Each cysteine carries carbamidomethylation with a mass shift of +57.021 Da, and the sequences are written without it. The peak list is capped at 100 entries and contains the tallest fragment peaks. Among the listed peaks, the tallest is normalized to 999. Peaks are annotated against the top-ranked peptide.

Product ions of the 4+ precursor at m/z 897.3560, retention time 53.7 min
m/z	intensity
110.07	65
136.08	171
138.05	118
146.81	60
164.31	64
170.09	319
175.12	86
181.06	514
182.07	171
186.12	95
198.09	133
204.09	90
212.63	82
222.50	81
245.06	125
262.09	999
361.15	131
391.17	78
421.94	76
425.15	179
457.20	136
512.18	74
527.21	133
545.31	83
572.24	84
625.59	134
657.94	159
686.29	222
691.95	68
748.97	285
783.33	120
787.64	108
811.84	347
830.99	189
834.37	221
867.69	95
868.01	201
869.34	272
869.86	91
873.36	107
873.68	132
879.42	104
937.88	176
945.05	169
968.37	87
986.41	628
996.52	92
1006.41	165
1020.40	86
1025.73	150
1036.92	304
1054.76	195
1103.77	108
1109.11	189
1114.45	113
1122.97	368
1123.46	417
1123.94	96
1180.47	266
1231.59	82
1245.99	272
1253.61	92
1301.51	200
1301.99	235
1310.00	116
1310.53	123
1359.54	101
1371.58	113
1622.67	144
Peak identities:
175.12	y1+ +R
545.31	y4+ +ELQ
834.37	y6+ +CE
1006.41	y8+ +GD
572.24	y9++ +H
1371.58	y13+
686.29	y13++
783.33	y15++ +GH
1622.67	y16+ +G
811.84	y16++
869.34	y17++ +D
937.88	y18++ +H
625.59	y18+++
986.41	y19++ +P
657.94	y19+++
1036.92	y20++ +T
1122.97	y22++ +GD
748.97	y22+++
1180.47	y23++ +N[Deamidated]
1245.99	y24++ +M
830.99	y24+++
1310.00	y25++ +Q
873.68	y25+++
1359.54	y26++ +V
1025.73	y30+++
1054.76	y31+++ +S
1109.11	y32+++ +Y
262.09	b2+ +NM[Oxidation]
425.15	b3+ +Y
512.18	b4+ +S
968.37	b9+
1114.45	y22-NH3++
1301.51	y25-NH3++
198.09	b2-CH4SO+
245.06	b2-NH3+
361.15	b3-CH4SO+
110.07	Imm-H
136.08	Imm-Y
Leading candidate: NM[Oxidation]YSGGENVQMN[Deamidated]GDTPHDGGHGGGGHGDCEELQR
Match probability: 85%
Competing matches: none of these - 15%
Modified residues: oxidation on M2 and deamidation on N12
Elemental formula: C140H208N48O58S3
Share of listed intensity explained: 64%
Cleavages seen: 20 of 33
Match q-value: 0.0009
Source protein: Electrogenic sodium bicarbonate cotransporter 1 (Slc4a4, O88343)
Species: Mus musculus
Measured neutral mass: 3585.395 Da
Order not shown by the fragments: N1-M2, G5-N8, G13-D14, G20-H21, G27-D28, C29-E30, E31-Q33

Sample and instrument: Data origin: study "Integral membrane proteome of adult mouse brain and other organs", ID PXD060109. Species: Mus musculus. Recorded for this sample: genotype: wild type; material: kidney; extract: integral membrane fraction (carbonate-extracted); time: adult. The enzyme used for digestion was trypsin.